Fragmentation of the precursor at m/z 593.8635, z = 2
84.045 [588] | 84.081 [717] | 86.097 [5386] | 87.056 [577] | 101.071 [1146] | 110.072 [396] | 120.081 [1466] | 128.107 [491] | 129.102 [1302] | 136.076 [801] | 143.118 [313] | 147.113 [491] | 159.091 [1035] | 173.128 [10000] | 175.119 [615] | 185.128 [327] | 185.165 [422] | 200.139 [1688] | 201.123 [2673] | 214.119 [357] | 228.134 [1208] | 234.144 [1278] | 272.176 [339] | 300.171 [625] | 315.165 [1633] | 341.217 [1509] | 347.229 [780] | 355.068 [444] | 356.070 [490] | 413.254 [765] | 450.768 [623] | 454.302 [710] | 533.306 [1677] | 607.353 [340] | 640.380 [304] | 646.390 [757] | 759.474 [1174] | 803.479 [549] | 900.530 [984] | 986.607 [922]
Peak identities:
84.08,immonium K-NH3
86.10,immonium L/I
87.06,immonium N
129.10,y1-H2O
147.11,y1
159.09,immonium W
173.13,a2
200.14,int. NI-CO
201.12,b2
214.12,int. VN
228.13,int. NI
234.14,y2
272.18,int. IW-CO
300.17,int. IW
315.17,b3
341.22,int. NIL
347.23,y3
413.25,int. LIW
454.30,int. NILI
533.31,y4
646.39,y5
759.47,y6
986.61,y8
Best candidate: TVNILIWLSK (99%)
PTMs: none; Chemical formula: C57H95N13O14; Monoisotopic mass: 1185.7121 Da; Precursor mass error: +0.3 ppm; Share of listed intensity explained: 78%; Cleavages seen: 8 of 9; From protein: C-CAP/cofactor C-like domain-containing protein (PTTT1_LOCUS8434, A0A8J9T702); Location: 75-84; Species: Phaeodactylum tricornutum; Observed mass: 1185.712 Da; Residues whose order the peaks leave open: T1-V2

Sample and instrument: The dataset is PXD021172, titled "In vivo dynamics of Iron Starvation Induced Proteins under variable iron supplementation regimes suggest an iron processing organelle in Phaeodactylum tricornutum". This sample is of Phaeodactylum tricornutum origin. Sample conditions: material: cells. Digestion of the proteins employed trypsin. Run on Q Exactive Plus.